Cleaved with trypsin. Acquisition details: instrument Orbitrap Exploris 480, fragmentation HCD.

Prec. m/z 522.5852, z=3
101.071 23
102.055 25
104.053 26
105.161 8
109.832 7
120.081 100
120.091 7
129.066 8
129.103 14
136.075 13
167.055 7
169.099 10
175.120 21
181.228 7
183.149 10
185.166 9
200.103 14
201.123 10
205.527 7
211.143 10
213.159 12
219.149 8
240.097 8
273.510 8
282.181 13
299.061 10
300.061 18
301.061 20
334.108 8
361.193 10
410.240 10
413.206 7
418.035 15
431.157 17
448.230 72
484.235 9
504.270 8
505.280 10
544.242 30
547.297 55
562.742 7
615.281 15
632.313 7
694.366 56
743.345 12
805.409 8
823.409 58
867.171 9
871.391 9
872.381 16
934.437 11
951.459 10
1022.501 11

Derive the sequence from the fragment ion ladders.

Precursor m/z 522.5852 at 3+ works out to 1564.734 Da neutral mass.

y ions, from the C-terminus, starting at water plus a proton (19.018):
y1 175.120: +156.102 = R
y2 361.193: +186.073 = W
y3 448.230: +87.037 = S
y4 547.297: +99.067 = V
y5 694.366: +147.069 = F
y6 823.409: +129.043 = E
y7 951.459: +128.050 = Q
y8 1022.501: +71.042 = A
MH+ minus the last y ion: 543.24 = a gap, not read here

b series from the N-terminal end, starting value H+ (1.007):
b ion 334.108: +333.101 = perhaps M(+15.99) + W (order unknown)
b ion 431.157: +97.049 = P
b ion 544.242: +113.085 = L/I
b ion 615.281: +71.039 = A
b ion 743.345: +128.064 = Q
b ion 872.381: +129.036 = E

Putting the steps together: (333.101 Da)PLAQEFVSWR. This is not a full sequence. L stands for leucine or isoleucine, which have the same mass.

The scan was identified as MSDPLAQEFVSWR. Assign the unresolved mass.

MSD accounts for the 333.101 gap (calc. 333.099).
Calculated mass 1564.734 Da; observed 1564.734 Da.

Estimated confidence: 99%
Annotation: immonium F (120.081) | y3 (448.230) | y6 (823.409) | y5 (694.366) | y4 (547.297) | b5 (544.242) | immonium M (104.053) | immonium E (102.055) | immonium Q (101.071) | y1 (175.120) | b4 (431.157) | b8 (872.381) | b6 (615.281) | internal AQ (200.103) | internal PLA (282.181) | b7 (743.345) | y8 (1022.501) | y7-NH3 (934.437) | internal PLAQ (410.240) | y7 (951.459) | internal PL (211.143) | y2 (361.193) | internal PL-CO (183.149) | y6-H2O (805.409) | b3 (334.108)